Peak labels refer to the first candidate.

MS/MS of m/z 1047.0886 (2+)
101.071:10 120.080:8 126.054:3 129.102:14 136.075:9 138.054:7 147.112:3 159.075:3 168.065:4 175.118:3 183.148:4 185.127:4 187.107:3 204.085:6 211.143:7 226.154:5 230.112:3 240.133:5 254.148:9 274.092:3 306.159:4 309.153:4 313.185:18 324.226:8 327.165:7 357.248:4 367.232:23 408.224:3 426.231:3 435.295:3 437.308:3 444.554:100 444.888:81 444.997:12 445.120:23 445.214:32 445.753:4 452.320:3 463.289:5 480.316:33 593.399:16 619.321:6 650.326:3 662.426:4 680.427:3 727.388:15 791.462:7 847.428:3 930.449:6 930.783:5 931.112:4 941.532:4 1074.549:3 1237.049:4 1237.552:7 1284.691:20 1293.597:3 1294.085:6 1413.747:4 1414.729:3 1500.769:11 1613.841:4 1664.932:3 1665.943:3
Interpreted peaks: 175.118 is y1+ +R, 306.159 is y2+ +M, 619.321 is y5+ +ALE, 847.428 is y7+ +ID, 1074.549 is y9+ +NI, 1284.691 is y11+ +PI, 1413.747 is y12+ +E, 1500.769 is y13+ +S, 1613.841 is y14+ +L, 254.148 is b2+ +[Carbamidomethyl]-VP, 367.232 is b3+ +L, 480.316 is b4+ +L, 593.399 is b5+ +L, 680.427 is b6+ +S, 662.426 is b6-H2O+, 791.462 is b7-H2O+, 129.102 is a1+, 226.154 is a2+, 452.320 is a4+, 324.226 is int. PLL, 437.308 is int. PLLL
Best match: [Carbamidomethyl]-VPLLLSEPINIIDALEMR - 75%
Precursor neutral mass: 2092.163 Da

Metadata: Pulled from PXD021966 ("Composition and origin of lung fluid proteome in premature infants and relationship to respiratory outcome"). The biological material was derived from Homo sapiens. Conditions of this sample: material: blood plasma; clinical group: intubated premature infant with lung injury. Cleaved with trypsin. Acquisition details: instrument Q Exactive, fragmentation HCD.